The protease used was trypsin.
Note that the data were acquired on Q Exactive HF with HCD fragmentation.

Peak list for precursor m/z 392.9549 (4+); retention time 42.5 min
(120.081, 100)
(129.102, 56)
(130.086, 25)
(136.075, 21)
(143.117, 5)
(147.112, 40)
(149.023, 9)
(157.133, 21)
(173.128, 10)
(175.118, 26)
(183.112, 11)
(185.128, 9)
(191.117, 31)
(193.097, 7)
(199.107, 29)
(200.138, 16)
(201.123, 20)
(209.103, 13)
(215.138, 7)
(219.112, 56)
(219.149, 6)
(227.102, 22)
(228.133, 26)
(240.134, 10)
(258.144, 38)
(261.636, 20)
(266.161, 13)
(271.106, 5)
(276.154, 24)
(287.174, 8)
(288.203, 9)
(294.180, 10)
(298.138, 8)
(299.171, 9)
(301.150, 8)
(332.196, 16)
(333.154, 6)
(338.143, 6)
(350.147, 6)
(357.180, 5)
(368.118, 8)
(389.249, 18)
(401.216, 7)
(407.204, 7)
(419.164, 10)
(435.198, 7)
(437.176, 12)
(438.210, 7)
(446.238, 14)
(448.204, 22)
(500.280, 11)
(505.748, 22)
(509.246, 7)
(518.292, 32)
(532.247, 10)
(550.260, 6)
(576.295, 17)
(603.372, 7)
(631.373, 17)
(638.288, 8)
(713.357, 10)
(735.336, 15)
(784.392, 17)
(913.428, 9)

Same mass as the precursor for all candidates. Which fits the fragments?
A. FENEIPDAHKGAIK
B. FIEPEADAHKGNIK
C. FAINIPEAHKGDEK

FAINIPEAHKGDEK, option C. The b and y ions that match come to 1 for A, 1 for B and 12 for C.

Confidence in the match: 99%
Peak identities: immonium F at 120.081; y1-H2O at 129.102; y1-NH3 at 130.086; y1 at 147.112; internal AI-CO at 157.133; internal AI at 185.128; a2 at 191.117; internal PE-CO at 199.107; internal IN-CO at 200.138; internal AH at 209.103; b2 at 219.112; internal PE at 227.102; internal IN at 228.133; y2-H2O at 258.144; internal HK at 266.161; y2 at 276.154; internal PEA at 298.138; internal AIN at 299.171; internal KGD at 301.150; b3 at 332.196; internal EAH at 338.143; y6 2+ at 357.180; internal PEAH at 435.198; internal HKGD at 438.210; b4 at 446.238; y4 at 448.204; y9 2+ at 505.748; y5 at 576.295; y6 at 713.357; y7 at 784.392; y8 at 913.428